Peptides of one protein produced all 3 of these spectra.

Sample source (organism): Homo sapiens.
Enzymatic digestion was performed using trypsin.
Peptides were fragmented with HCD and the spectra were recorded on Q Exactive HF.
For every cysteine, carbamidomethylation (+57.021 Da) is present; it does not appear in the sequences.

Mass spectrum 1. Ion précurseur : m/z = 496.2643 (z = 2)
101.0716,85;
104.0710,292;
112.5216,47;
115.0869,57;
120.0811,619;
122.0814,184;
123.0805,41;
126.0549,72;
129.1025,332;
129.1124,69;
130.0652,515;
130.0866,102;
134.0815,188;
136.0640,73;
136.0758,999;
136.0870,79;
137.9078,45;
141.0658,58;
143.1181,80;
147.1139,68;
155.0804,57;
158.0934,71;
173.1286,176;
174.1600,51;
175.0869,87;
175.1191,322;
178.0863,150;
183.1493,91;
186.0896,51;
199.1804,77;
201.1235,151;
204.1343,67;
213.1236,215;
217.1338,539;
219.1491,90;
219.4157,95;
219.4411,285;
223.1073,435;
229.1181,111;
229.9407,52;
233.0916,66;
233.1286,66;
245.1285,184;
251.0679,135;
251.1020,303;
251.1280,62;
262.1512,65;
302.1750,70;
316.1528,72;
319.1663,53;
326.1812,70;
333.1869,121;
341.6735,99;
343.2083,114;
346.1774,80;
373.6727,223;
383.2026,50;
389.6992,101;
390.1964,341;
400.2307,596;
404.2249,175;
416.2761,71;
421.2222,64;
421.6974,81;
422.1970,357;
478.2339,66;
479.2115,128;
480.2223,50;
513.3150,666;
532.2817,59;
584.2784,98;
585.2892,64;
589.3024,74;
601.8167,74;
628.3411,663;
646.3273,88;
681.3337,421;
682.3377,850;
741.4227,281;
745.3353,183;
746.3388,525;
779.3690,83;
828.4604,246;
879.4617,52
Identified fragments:
  175.1191 y1
  343.2083 y3
  400.2307 y4
  513.3150 y5
  628.3411 y6
  741.4227 y7
  828.4604 y8
  251.1020 b2
  479.2115 b4
  158.0934 y1-NH3
  326.1812 y3-NH3
  383.2026 y4-NH3
  233.0916 b2-H2O
  346.1774 b3-H2O
  223.1073 a2
  316.1528 internal SID
  129.1124 Imm-R
  136.0758 Imm-Y
Top candidate: YSIDIGPAR
Posterior probability: 99%

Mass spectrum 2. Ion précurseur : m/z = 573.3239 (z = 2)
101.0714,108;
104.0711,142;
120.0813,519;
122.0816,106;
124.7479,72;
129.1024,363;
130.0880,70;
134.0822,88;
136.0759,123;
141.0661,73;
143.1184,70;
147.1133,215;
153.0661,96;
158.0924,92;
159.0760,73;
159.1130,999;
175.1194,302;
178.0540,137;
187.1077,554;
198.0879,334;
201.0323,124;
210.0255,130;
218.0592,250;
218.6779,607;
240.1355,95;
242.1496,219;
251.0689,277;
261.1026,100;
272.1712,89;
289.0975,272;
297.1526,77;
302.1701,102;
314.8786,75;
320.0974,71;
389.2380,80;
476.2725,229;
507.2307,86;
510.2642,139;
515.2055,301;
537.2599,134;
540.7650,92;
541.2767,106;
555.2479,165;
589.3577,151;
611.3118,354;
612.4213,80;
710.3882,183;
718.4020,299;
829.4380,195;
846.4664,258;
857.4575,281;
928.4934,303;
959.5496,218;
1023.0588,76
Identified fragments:
  147.1133 y1
  389.2380 y3
  476.2725 y4
  589.3577 y5
  718.4020 y6
  846.4664 y7
  959.5496 y8
  187.1077 b2
  129.1024 y1-H2O
  130.0880 y1-NH3
  829.4380 y7-NH3
  159.1130 a2
  101.0714 Imm-Q
Top candidate: SVIQEISLEK
Posterior probability: 99%
Probably mixed in: GCAFVTFSTR [z=2] - y1 175.1194, b2 218.0592, b3 289.0975, y6 710.3882, y7 857.4575, y8 928.4934

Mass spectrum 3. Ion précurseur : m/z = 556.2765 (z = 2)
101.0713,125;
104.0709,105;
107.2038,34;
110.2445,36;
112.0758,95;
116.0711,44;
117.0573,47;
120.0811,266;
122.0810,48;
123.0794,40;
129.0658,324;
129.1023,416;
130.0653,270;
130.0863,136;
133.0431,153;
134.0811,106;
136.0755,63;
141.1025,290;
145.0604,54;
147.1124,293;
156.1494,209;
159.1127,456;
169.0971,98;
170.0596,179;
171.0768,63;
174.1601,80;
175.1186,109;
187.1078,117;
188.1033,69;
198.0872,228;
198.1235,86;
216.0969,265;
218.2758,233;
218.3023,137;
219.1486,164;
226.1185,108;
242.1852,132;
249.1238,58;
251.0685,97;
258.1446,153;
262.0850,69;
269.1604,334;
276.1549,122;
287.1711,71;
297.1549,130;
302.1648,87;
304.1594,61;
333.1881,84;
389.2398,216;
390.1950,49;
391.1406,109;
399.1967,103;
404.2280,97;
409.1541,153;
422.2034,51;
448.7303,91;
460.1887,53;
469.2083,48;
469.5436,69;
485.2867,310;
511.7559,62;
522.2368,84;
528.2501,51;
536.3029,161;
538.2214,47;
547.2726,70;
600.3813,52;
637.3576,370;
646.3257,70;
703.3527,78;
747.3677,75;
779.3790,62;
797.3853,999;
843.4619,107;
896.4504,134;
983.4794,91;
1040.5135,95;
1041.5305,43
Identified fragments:
  147.1124 y1
  276.1549 y2
  389.2398 y3
  536.3029 y4
  637.3576 y5
  797.3853 y6
  399.1967 y6++
  896.4504 y7
  448.7303 y7++
  983.4794 y8
  1040.5135 y9
  129.0658 b2
  216.0969 b3
  129.1023 y1-H2O
  130.0863 y1-NH3
  258.1446 y2-H2O
  779.3790 y6-H2O
  390.1950 y6-H2O++
  511.7559 y9-H2O++
  198.0872 b3-H2O
  297.1549 b4-H2O
  101.0713 a2
  188.1033 a3
  547.2726 p-H2O++
  145.0604 internal GS
  159.1127 internal SV-CO
  169.0971 internal SV-H2O
  187.1078 internal SV
  249.1238 internal TF
  262.0850 internal CT
  391.1406 internal CTF-H2O
  409.1541 internal CTF
  522.2368 internal CTFL
  120.0811 Imm-F
  133.0431 Imm-C(cam)
Top candidate: AGSVCTFLEK
Posterior probability: 99%

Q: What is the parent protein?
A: Probable ATP-dependent RNA helicase DDX60-like (DDX60L, Q5H9U9).